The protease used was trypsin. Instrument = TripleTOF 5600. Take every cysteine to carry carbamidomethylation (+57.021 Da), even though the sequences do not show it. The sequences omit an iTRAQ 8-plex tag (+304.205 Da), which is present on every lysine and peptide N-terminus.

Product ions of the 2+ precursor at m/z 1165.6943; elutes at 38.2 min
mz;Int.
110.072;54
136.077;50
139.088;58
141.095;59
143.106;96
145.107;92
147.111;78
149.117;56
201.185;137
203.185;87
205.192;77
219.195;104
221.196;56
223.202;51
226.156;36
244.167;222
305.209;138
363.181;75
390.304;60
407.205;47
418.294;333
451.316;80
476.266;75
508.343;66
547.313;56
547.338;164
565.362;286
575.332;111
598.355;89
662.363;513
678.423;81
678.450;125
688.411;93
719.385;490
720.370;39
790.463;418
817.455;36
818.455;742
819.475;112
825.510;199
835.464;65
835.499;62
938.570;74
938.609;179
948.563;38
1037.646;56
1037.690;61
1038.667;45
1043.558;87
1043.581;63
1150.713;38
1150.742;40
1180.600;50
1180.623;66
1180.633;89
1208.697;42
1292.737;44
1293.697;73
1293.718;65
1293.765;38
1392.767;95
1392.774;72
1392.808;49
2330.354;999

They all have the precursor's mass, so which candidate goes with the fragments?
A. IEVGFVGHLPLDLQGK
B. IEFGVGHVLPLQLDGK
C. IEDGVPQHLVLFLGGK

IEDGVPQHLVLFLGGK, option C. Ion types: b and y; matched: 4 for A, 5 for B and 17 for C.

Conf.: secure, 99%
Peak identities: [(110.072, "imm. H"), (305.209, "intact tag"), (390.304, "a1"), (418.294, "b1"), (451.316, "y1"), (508.343, "y2"), (547.338, "b2"), (565.362, "y3"), (575.332, "internal PQHLV"), (662.363, "b3"), (678.450, "y4"), (688.411, "internal PQHLVL"), (719.385, "b4"), (790.463, "a5"), (818.455, "b5"), (825.510, "y5"), (938.609, "y6"), (1037.646, "y7"), (1043.558, "b7"), (1150.742, "y8"), (1180.623, "b8"), (1293.718, "b9"), (1392.774, "b10"), (2330.354, "precursor")]